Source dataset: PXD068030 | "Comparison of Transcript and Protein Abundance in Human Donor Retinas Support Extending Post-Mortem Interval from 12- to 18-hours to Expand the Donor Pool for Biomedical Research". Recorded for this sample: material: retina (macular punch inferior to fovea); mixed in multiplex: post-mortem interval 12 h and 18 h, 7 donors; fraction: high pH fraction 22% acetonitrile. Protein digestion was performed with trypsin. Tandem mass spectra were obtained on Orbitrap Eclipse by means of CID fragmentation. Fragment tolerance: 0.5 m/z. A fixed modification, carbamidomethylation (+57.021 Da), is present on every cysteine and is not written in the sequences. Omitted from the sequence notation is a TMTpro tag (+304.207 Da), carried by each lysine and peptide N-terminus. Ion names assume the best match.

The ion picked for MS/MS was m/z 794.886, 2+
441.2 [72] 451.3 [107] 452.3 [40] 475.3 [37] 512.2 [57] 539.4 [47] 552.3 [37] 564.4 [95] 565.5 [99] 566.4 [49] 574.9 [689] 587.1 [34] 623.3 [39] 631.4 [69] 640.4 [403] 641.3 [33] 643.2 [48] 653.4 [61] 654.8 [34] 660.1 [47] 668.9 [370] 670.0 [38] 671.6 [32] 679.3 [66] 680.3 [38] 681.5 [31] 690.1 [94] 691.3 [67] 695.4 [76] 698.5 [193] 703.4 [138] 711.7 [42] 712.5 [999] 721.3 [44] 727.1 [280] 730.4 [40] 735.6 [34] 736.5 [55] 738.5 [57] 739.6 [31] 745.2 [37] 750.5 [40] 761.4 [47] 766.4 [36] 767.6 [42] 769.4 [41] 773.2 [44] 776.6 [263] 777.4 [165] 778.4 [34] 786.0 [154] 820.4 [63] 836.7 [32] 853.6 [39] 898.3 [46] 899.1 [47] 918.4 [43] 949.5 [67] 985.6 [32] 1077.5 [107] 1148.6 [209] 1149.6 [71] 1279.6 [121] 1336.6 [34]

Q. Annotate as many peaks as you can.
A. y4 (441.2) | y5 (512.2) | y6-NH3 (623.3) | y6 (640.4) | y6+i (641.3) | y7 (769.4) | parent-H2O^2 (786.0) | b4 (820.4) | y8 (898.3) | b5 (949.5) | b6 (1077.5) | b7 (1148.6) | b7+i (1149.6) | b8 (1279.6) | b9 (1336.6)

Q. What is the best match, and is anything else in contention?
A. SWIEEQAMGSF (secure)

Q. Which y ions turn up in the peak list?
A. y4, y5, y6, y7 and y8.

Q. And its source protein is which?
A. Cytosol aminopeptidase (LAP3, P28838), residues 238 to 248.